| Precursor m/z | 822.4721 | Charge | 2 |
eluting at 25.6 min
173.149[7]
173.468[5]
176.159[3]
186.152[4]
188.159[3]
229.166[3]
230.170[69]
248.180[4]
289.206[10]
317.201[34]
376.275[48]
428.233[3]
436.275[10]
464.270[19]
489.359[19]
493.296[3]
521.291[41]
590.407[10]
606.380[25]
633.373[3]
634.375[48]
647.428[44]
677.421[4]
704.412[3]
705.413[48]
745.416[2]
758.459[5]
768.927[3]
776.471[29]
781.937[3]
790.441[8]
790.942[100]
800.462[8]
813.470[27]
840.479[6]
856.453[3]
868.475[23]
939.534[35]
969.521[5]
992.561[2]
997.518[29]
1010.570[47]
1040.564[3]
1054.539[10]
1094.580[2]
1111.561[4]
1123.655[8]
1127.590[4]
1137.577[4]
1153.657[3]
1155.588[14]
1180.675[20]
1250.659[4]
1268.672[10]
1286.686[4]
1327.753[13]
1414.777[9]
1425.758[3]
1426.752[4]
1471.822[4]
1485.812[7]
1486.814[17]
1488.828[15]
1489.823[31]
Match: (+229.16)-SFGIAYEGTLK(+229.16) 0.99
Molecular formula: C71[13C]8H124N14[15N]2O21
Theoretical neutral mass: 1642.9336 Da
Source protein: Putative glycolipid transporter protein (CTHT_0030870, G0S465)
Neutral mass: 1642.930 Da
Stretches of unproven order: none
Annotated peaks: 230.170 [tag ion], 289.206 [a1], 317.201 [b1], 376.275 [y1], 436.275 [a2], 464.270 [b2], 489.359 [y2], 493.296 [a3], 521.291 [b3], 590.407 [y3], 606.380 [a4], 634.375 [b4], 647.428 [y4], 677.421 [a5], 705.413 [b5], 758.459 [y5-H2O], 776.471 [y5], 813.470 [prec-H2O++], 840.479 [a6], 868.475 [b6], 939.534 [y6], 969.521 [a7], 992.561 [y7-H2O], 997.518 [b7], 1010.570 [y7], 1054.539 [b8], 1123.655 [y8], 1127.590 [a9], 1137.577 [b9-H2O], 1155.588 [b9], 1180.675 [y9], 1250.659 [b10-H2O], 1268.672 [b10], 1327.753 [y10]

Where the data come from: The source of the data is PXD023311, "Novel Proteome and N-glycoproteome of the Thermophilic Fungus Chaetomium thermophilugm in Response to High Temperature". The sample originates from Thermochaetoides thermophila. Recorded for this sample: strain: CGMCC 3.17990; material: mycelium; medium: CCM medium; time: 3 days growth; temperature: 30, 50 and 55 °C mixed in one TMT set; fraction: 13. Proteolysis was carried out with trypsin. Peptides were fragmented with HCD and the spectra were recorded on Q Exactive Plus.